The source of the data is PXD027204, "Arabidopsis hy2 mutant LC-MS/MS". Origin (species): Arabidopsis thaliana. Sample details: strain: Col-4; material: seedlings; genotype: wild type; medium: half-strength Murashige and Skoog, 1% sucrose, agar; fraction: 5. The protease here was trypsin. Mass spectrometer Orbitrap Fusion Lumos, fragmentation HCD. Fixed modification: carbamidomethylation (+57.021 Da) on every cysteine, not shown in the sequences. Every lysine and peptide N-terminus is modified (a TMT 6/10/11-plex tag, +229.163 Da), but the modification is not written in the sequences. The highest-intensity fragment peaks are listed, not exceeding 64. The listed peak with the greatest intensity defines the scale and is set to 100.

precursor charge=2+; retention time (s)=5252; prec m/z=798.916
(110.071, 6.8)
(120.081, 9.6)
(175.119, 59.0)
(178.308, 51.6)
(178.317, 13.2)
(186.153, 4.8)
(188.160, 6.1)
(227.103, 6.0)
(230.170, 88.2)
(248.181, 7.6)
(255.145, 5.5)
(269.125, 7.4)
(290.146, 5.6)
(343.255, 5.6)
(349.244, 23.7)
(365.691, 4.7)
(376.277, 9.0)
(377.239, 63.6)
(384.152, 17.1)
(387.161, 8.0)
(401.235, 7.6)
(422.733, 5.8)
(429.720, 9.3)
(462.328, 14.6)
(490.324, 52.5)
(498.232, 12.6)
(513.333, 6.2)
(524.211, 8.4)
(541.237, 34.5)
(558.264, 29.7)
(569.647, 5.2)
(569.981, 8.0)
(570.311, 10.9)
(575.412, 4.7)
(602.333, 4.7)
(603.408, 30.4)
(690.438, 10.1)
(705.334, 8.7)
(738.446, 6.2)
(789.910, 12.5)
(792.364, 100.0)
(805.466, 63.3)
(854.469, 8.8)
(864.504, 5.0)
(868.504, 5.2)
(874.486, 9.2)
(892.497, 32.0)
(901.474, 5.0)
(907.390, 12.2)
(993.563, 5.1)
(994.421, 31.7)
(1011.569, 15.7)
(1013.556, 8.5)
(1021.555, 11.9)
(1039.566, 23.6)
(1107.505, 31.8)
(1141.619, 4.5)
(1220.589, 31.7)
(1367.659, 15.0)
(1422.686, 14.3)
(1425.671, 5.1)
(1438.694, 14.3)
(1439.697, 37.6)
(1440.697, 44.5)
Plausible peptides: {"FLLSDSFPGNDR": "very high"}
Modified residues: only the fixed ones
Theoretical neutral mass: 1595.8147 Da
Matched intensity: 69%
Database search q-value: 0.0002
Interpreted peaks:
120.081 imm(F)
175.119 y1
230.170 whole tag
269.125 int(PGN)
290.146 y2
349.244 a1
377.239 b1
384.152 int(PGND)
387.161 y3-NH3
462.328 a2
490.324 b2
541.237 y5-NH3
558.264 y5
575.412 a3
603.408 b3
690.438 b4
705.334 y6
789.910 p-H2O^2+
792.364 y7
805.466 b5
864.504 a6
874.486 b6-H2O
892.497 b6
907.390 y8
994.421 y9
1011.569 a7
1021.555 b7-H2O
1039.566 b7
1107.505 y10
1220.589 y11